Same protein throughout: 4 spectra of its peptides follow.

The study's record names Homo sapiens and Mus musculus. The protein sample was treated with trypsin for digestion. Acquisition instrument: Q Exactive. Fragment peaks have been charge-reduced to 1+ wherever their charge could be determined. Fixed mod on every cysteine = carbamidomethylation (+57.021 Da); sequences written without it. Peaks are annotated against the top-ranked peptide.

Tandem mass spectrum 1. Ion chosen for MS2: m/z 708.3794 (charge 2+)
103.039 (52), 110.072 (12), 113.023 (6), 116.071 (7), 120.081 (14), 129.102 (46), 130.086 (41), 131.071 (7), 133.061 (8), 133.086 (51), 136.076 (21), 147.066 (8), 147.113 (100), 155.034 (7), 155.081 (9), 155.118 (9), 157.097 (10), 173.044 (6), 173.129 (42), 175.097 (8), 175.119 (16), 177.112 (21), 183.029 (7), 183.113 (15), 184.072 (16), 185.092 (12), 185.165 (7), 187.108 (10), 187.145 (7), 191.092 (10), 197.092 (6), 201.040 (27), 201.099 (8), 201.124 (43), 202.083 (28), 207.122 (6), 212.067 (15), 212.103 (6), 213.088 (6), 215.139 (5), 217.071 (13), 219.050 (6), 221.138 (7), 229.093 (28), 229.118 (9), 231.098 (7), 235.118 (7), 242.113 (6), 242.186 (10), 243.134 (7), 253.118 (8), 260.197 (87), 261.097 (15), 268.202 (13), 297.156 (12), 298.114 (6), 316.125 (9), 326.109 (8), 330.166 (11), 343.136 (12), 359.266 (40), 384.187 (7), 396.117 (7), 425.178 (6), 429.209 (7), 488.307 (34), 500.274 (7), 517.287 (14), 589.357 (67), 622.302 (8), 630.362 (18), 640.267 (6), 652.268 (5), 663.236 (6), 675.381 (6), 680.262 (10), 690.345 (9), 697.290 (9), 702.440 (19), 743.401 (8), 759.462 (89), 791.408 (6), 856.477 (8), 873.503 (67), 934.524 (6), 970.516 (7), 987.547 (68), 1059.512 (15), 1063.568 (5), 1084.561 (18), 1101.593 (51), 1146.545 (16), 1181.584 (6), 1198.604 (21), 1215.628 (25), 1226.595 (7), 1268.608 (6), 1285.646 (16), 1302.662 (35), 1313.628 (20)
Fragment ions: y1 +K at 147.113, y2 +L at 260.197, y3 +V at 359.266, y4 +E at 488.307, y5 +T at 589.357, y6 +L at 702.440, y7 +G at 759.462, y8 +N at 873.503, y9 +N at 987.547, y10 +N at 1101.593, y11 +N at 1215.628, y12 +S at 1302.662, b2 +IS at 201.124, b4 +NN at 429.209, y1-H2O at 129.102, y1-NH3 at 130.086, y2-H2O at 242.186, y8-NH3 at 856.477, y9-NH3 at 970.516, y10-NH3 at 1084.561, y11-NH3 at 1198.604, y12-NH3 at 1285.646, b2-H2O at 183.113, b3-H2O at 297.156, b6-NH3 at 640.267, b7-NH3 at 697.290, a2 at 173.129, internal-SN-H2O at 184.072, internal-LT-CO at 187.145, internal-NN-CO at 201.099, internal-SN at 202.083, internal-TE-H2O at 213.088, internal-LT at 215.139, internal-NN at 229.093, internal-EV at 229.118, internal-TE at 231.098, internal-SNN-H2O at 298.114, internal-SNN at 316.125, internal-TEV at 330.166, internal-NNN at 343.136
Assignment: ISNNNNGLTEVLK (prob. 0.99)

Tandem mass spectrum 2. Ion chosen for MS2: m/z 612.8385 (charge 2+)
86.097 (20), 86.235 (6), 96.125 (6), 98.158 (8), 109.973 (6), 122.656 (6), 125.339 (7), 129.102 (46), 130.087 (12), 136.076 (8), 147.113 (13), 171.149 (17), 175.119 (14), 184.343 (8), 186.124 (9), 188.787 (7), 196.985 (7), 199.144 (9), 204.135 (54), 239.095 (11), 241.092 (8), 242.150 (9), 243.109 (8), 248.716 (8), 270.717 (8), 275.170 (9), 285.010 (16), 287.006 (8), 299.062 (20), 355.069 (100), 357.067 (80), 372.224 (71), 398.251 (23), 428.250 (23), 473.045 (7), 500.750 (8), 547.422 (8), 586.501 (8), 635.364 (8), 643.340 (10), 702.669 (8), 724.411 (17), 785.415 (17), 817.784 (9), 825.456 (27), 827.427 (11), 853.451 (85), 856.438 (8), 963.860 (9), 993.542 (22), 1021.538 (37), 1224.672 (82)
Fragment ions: y1 +K at 147.113, y2 +G at 204.135, y3 +A at 275.170, y4 +P at 372.224, y8 at 827.427, b2 +IQ at 242.150, b3 +R at 398.251, b6 +PTQ at 724.411, b7 +E at 853.451, b9 +PA at 1021.538, y1-H2O at 129.102, y1-NH3 at 130.087, y2-H2O at 186.124, a7 at 825.456, a9 at 993.542, prec at 1224.672, immonium L/I at 86.097
Assignment: IQRPTQEPAGK (prob. 0.99)

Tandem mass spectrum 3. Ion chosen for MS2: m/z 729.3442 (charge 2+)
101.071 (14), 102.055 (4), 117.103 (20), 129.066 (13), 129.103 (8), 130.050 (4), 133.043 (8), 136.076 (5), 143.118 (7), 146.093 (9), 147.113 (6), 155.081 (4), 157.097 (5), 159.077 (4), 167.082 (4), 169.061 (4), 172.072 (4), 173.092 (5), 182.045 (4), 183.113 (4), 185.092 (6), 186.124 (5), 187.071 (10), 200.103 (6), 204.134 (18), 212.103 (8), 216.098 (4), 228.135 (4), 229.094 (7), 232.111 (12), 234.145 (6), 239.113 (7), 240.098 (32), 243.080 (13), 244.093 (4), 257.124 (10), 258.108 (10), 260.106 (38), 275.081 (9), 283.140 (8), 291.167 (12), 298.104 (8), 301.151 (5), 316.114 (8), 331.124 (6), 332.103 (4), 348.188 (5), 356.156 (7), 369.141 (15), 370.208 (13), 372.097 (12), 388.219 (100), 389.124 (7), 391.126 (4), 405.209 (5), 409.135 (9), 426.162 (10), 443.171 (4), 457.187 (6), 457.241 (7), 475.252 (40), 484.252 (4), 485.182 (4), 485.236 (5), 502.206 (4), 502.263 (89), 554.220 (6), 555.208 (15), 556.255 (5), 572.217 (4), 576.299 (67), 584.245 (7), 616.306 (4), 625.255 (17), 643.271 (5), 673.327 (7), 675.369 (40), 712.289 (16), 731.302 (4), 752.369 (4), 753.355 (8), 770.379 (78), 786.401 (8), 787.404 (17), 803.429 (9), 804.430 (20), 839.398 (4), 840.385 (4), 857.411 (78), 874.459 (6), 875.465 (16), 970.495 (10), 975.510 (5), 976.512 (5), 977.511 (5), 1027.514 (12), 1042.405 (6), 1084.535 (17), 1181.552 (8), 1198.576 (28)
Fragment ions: y1 +K at 147.113, y2 +S at 234.145, y3 +N at 348.188, y4 +G at 405.209, y5 +P at 502.263, y6 +N at 616.306, y7 +G at 673.327, y8 +P at 770.379, y9 +S at 857.411, y10 +I at 970.495, y11 +G at 1027.514, y12 +G at 1084.535, y13 +N at 1198.576, b2 +VC at 260.106, y1-H2O at 129.103, y5-H2O at 484.252, y5-NH3 at 485.236, y8-H2O at 752.369, y8-NH3 at 753.355, y9-H2O at 839.398, y9-NH3 at 840.385, y13-NH3 at 1181.552, b6-NH3 at 584.245, a2 at 232.111, internal-GGI at 228.135, internal-NGG at 229.094, internal-CNG at 332.103, internal-SPGN at 356.156, internal-CNGG at 389.124, immonium C(cam) at 133.043
Assignment: VCNGGISPGNPGNSK (prob. 0.99)

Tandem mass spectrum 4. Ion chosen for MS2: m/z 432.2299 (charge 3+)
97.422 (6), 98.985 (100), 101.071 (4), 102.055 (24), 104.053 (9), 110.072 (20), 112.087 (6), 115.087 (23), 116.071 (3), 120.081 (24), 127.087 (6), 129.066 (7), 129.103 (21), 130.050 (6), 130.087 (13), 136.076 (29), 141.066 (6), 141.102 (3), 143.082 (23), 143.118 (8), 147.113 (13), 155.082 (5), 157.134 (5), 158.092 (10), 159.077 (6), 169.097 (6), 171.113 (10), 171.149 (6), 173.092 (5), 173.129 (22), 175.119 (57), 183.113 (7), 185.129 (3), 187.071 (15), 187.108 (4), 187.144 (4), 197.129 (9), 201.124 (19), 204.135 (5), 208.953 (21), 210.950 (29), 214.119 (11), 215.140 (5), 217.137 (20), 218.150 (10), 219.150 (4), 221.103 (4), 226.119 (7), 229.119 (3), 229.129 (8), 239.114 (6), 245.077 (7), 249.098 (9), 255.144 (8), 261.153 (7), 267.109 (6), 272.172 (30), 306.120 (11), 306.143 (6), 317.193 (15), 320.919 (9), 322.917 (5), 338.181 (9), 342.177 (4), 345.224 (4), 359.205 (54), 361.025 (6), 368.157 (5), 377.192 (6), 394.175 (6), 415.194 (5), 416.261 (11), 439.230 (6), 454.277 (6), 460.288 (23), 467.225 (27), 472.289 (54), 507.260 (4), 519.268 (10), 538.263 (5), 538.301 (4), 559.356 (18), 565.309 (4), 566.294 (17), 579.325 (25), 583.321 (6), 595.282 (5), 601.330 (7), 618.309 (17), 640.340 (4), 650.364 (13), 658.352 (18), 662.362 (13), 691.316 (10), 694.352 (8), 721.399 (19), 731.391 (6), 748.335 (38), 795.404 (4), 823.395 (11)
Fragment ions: y1 +R at 175.119, y2 +P at 272.172, y3 +S at 359.205, y4 +L at 472.289, y5 +E at 601.330, y6 +G at 658.352, b2 +VT at 201.124, b3 +H at 338.181, b4 +E at 467.225, b5 +V at 566.294, b7 +AG at 694.352, b8 +E at 823.395, y1-NH3 at 158.092, y2-NH3 at 255.144, y3-NH3 at 342.177, y4-H2O at 454.277, y5-H2O at 583.321, y6-H2O at 640.340, b2-H2O at 183.113, a2 at 173.129, a4 at 439.230, a5 at 538.301, a8 at 795.404, internal-THE at 368.157, immonium E at 102.055, immonium H at 110.072, immonium R-NH3 at 112.087
Assignment: VTHEVAGELSPR (prob. 0.99)

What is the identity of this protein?
Inactive tyrosine-protein kinase PEAK1 (Peak1, Q69Z38, Mus musculus).